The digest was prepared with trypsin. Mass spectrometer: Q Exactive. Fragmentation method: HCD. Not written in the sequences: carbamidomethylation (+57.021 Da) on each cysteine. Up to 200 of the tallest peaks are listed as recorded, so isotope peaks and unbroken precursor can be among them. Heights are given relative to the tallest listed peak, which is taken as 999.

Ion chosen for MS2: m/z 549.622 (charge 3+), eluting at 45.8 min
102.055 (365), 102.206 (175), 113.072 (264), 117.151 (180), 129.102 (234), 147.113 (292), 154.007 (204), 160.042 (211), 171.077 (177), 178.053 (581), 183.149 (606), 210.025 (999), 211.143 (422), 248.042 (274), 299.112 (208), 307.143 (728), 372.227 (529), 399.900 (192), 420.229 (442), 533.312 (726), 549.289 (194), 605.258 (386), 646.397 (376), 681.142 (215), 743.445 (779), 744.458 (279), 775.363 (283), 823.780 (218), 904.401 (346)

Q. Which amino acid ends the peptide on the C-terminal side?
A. K, that is, lysine.

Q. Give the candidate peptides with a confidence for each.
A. KMTDEIGEPILLCK
Confidence in the match: 0.99

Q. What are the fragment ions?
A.
- 102.055: imm(E)
- 129.102: y1-H2O
- 147.113: y1
- 183.149: PI-CO internal
- 211.143: PI internal
- 307.143: y2
- 372.227: y6++
- 420.229: y3
- 533.312: y4
- 605.258: b5
- 646.397: y5
- 743.445: y6
- 775.363: b7
- 904.401: b8